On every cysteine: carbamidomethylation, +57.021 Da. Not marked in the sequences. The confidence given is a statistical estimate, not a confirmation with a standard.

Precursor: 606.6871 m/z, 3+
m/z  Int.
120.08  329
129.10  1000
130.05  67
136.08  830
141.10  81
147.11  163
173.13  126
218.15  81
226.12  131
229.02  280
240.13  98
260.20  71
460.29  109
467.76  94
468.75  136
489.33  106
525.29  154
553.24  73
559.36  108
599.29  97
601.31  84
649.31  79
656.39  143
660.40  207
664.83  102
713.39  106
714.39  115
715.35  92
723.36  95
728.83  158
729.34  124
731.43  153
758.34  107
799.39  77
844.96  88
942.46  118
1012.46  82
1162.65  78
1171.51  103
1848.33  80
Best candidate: KTLAEHQQLIPLVEKA (90%)
Mods: none; Chemical formula: C82H140N22O24; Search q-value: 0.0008; Organism: Homo sapiens; Order taken from the database: K1-Q8, P11-E14, K15-A16
Marked peaks: y2 at 218.15 | b8^2 at 468.75 | b9^2 at 525.29 | y6 at 656.39 | b10 at 1162.65

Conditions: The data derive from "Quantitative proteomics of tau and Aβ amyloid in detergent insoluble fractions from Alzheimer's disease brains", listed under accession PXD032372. The sample is from Homo sapiens. Conditions of this sample: material: frontal cortex; clinical group: Alzheimer's disease. Proteolysis was carried out with Lys-N. Instrument and fragmentation method: Orbitrap Eclipse, HCD.